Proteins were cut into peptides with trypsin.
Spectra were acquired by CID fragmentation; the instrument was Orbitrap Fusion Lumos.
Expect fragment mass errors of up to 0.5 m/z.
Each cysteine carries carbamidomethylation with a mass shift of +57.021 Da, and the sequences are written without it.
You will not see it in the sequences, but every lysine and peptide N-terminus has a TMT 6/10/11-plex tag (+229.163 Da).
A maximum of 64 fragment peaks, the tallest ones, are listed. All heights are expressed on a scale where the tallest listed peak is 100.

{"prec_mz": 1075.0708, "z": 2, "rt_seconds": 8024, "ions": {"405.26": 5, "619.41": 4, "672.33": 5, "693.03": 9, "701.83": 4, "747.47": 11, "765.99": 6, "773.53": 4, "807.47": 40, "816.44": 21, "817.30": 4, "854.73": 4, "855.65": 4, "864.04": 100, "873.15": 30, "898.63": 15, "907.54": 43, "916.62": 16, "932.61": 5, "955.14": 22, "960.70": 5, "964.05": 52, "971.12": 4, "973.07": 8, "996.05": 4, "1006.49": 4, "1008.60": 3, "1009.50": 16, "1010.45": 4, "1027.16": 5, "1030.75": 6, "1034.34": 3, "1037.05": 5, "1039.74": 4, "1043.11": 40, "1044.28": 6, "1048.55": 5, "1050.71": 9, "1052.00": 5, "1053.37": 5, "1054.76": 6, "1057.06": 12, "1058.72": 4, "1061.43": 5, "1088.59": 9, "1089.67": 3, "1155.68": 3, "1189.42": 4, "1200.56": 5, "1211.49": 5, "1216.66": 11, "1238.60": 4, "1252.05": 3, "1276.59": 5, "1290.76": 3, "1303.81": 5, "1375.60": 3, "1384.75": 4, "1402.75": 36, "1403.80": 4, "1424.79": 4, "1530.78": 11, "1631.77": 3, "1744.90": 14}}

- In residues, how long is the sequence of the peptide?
  The peptide is 17 residues long.

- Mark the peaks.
  y3+: 405.26
y5+: 619.41
b4+: 672.33
y6+: 747.47
a7+: 932.61
y9+: 1061.43
b8+: 1088.59
b8+ iso1: 1089.67
b9+: 1216.66
y11+: 1276.59
b10+: 1303.81
b11-H2O+: 1384.75
b11+: 1402.75
b11+ iso1: 1403.80
b12+: 1530.78
b13+: 1631.77
b14+: 1744.90

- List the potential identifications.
  LSELSNSQQSVQTLSLW
Reliability: 99%

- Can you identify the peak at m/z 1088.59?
  The ion at m/z 1088.59 is b8+, corresponding to the first 8 residues (LSELSNSQ), charge 1+.

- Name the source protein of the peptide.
  Regulation of nuclear pre-mRNA domain-containing protein 1B (RPRD1B, Q9NQG5), residues 13 to 29 (shared; other genes: 1).

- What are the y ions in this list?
  y3, y5, y6, y9 and y11.